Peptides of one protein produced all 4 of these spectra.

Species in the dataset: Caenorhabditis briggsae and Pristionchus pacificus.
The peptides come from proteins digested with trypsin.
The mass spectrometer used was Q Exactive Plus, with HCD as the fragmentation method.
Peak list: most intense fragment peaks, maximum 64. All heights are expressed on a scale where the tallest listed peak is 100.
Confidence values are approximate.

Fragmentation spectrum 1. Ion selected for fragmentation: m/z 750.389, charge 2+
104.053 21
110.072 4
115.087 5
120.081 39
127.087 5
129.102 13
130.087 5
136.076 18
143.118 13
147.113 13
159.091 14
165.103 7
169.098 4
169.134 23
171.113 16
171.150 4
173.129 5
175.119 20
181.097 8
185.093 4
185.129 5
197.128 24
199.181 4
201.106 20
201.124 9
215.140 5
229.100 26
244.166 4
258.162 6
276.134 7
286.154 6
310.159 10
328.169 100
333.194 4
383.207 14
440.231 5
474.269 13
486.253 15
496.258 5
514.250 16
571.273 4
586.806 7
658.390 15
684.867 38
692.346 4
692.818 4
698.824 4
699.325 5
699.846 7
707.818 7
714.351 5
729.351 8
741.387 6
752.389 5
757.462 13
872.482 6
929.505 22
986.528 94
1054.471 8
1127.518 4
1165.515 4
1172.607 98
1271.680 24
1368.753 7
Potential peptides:
* MPVWGGDVALGLER [firm]
Fragment ions: 104.05 = imm M, 143.12 = internal VA-28, 159.09 = imm W, 169.13 = internal PV-28, 171.11 = internal VA, 175.12 = y1, 185.13 = internal AL, 197.13 = internal PV, 201.11 = a2, 229.10 = b2, 286.15 = y2-18, 310.16 = b3-18, 328.17 = b3, 383.21 = internal PVW, 440.23 = internal PVWG, 474.27 = y4, 486.25 = a4, 514.25 = b4, 571.27 = b5, 586.81 = y11^2, 658.39 = y6, 684.87 = y13^2, 741.39 = p-18^2, 757.46 = y7, 872.48 = y8, 929.51 = y9, 986.53 = y10, 1172.61 = y11, 1271.68 = y12

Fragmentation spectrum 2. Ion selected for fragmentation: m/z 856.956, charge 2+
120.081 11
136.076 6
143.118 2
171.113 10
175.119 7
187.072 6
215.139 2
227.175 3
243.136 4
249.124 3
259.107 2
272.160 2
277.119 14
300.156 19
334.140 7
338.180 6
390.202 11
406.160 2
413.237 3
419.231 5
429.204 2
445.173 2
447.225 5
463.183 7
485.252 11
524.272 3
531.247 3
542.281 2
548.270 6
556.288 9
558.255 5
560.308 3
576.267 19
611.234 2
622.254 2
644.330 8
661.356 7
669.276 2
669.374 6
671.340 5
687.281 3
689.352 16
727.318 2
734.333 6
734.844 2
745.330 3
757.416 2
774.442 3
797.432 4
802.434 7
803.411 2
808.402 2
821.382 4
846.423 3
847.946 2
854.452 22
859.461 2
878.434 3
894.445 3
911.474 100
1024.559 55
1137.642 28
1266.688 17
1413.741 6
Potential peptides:
* LGEFELLGGQLAFYR [firm]
Fragment ions: 120.08 = imm F, 136.08 = imm Y, 143.12 = a2, 171.11 = b2, 175.12 = y1, 187.07 = internal GE, 215.14 = internal EL-28, 227.18 = internal LL, 243.14 = internal EL, 249.12 = internal EF-28, 259.11 = internal EF-18, 272.16 = a3, 277.12 = internal EF, 300.16 = b3, 334.14 = internal GEF, 338.18 = y2, 390.20 = internal FEL, 406.16 = internal EFE, 413.24 = internal ELLG, 419.23 = a4, 447.23 = b4, 463.18 = internal GEFE, 485.25 = y3, 548.27 = a5, 556.29 = y4, 558.26 = b5-18, 576.27 = b5, 661.36 = a6, 669.37 = y5, 671.34 = b6-18, 689.35 = b6, 774.44 = a7, 797.43 = y6, 802.43 = b7, 847.95 = p-18^2, 854.45 = y7, 859.46 = b8, 894.45 = y8-17, 911.47 = y8, 1024.56 = y9, 1137.64 = y10, 1266.69 = y11, 1413.74 = y12

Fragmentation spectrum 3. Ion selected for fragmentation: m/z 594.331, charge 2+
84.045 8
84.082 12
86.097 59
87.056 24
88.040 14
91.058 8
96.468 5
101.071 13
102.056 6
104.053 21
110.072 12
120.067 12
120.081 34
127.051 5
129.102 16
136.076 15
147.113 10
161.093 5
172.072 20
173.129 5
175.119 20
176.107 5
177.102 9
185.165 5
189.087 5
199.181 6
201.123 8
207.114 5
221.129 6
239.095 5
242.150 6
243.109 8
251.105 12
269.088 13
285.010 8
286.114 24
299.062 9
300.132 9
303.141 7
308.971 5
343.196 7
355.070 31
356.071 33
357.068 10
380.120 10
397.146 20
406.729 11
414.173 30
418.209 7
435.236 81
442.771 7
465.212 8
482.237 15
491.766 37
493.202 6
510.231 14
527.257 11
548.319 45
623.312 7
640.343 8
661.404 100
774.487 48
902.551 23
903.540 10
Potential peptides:
* NGNQIIIPYR [firm]
Fragment ions: 84.05 = imm Q-17, 86.10 = imm L/I, 87.06 = a1, 101.07 = imm Q, 136.08 = imm Y, 172.07 = b2, 175.12 = y1, 242.15 = internal QI, 243.11 = internal NQ, 269.09 = b3-17, 286.11 = b3, 300.13 = internal GNQ, 397.15 = b4-17, 414.17 = b4, 418.21 = y3-17, 435.24 = y3, 510.23 = b5-17, 527.26 = b5, 548.32 = y4, 623.31 = b6-17, 640.34 = b6, 661.40 = y5, 774.49 = y6, 902.55 = y7

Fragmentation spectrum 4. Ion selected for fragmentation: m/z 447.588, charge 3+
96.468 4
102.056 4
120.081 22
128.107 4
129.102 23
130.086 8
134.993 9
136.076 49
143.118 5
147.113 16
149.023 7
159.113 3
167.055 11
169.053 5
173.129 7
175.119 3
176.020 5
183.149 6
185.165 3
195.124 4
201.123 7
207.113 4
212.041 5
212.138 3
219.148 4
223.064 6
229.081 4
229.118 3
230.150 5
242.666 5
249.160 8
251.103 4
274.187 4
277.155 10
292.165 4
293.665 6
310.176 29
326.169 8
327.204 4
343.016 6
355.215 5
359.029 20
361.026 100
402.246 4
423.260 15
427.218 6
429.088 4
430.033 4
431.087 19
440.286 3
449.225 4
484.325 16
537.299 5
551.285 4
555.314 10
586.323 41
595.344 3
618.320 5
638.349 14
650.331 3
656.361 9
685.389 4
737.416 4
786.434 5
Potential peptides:
* KTPLDTVYLYK [firm]
Fragment ions: 129.10 = y1-18, 130.09 = y1-17, 136.08 = imm Y, 147.11 = y1, 212.14 = b2-18, 230.15 = b2, 292.17 = y2-18, 293.67 = y4^2, 310.18 = y2, 326.17 = internal PLD, 327.20 = b3, 423.26 = y3, 427.22 = internal TPLD, 440.29 = b4, 537.30 = b5-18, 555.31 = b5, 586.32 = y4, 638.35 = b6-18, 656.36 = b6, 685.39 = y5, 737.42 = b7-18, 786.43 = y6

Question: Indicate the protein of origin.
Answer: Epimerase (WBGene00100882, A0A2A6BW99, Pristionchus pacificus).

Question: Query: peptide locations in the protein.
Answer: NGNQIIIPYR (882-891), KTPLDTVYLYK (1036-1046), MPVWGGDVALGLER (1054-1067), LGEFELLGGQLAFYR (1169-1183).

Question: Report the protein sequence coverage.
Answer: Of 1219 residues, they cover 50 (4%).